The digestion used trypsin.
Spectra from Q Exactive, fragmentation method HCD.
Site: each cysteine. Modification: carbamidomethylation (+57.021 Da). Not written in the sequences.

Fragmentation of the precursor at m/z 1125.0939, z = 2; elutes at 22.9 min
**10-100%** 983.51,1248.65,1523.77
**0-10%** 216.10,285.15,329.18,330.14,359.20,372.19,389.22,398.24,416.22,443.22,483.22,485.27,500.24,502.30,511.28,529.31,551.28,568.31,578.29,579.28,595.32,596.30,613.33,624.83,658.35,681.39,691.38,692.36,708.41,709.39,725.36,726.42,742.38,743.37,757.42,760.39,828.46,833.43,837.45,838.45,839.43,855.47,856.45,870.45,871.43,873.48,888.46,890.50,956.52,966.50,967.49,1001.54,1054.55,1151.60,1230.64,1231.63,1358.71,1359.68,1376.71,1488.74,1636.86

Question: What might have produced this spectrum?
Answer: LGLNSQLFQPPAPEVELGPSR
How sure: almost certain, 99%
Competing matches: n/a

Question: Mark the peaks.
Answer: 216.10 internal SQ; 285.15 internal GLN; 329.18 internal SQL; 330.14 internal NSQ; 359.20 y3; 372.19 internal GLNS; 389.22 internal QLF; 398.24 b4; 416.22 y4; 443.22 internal LNSQ; 485.27 b5; 529.31 y5; 595.32 b6-H2O; 596.30 b6-NH3; 613.33 b6; 624.83 y12^2; 658.35 y6; 709.39 b7-NH3; 757.42 y7; 855.47 b8-H2O; 856.45 b8-NH3; 873.48 b8; 983.51 y9; 1001.54 b9; 1054.55 y10; 1151.60 y11; 1230.64 y12-H2O; 1231.63 y12-NH3; 1248.65 y12; 1358.71 y13-H2O; 1359.68 y13-NH3; 1376.71 y13; 1523.77 y14; 1636.86 y15

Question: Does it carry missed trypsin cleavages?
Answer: Missed cleavages: none.